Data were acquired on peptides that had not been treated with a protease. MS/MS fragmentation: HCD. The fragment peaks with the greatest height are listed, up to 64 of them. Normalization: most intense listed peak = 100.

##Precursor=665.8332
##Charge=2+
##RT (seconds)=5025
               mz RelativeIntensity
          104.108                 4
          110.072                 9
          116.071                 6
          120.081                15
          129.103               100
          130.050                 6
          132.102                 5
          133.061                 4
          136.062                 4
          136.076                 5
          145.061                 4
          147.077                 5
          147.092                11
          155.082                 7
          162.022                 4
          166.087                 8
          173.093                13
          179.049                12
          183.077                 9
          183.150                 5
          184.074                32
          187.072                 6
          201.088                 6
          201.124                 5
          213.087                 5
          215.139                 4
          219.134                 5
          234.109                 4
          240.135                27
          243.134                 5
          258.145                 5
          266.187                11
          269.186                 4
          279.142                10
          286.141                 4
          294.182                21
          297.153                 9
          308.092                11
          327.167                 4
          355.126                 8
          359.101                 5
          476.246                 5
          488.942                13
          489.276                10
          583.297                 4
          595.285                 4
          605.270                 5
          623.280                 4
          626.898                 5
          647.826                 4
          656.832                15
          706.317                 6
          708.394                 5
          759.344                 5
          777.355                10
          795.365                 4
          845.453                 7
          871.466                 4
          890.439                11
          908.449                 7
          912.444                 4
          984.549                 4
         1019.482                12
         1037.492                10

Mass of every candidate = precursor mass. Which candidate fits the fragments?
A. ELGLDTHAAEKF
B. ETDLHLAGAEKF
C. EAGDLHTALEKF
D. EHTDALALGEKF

C, namely EAGDLHTALEKF.

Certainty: confident, 99%
Ion assignments: 294.182 -> y2 | 120.081 -> immonium F | 656.832 -> p-H2O++ | 173.093 -> a2 | 1019.482 -> b10-H2O | 890.439 -> b9-H2O | 777.355 -> b8-H2O | 1037.492 -> b10 | 183.077 -> b2-H2O | 110.072 -> immonium H | 166.087 -> y1 | 355.126 -> b4-H2O | 845.453 -> y7 | 908.449 -> b9 | 706.317 -> b7-H2O | 201.088 -> b2 | 605.270 -> b6-H2O | 708.394 -> y6 | 583.297 -> b11++ | 623.280 -> b6 | 286.141 -> internal GDL | 795.365 -> b8 | 595.285 -> a6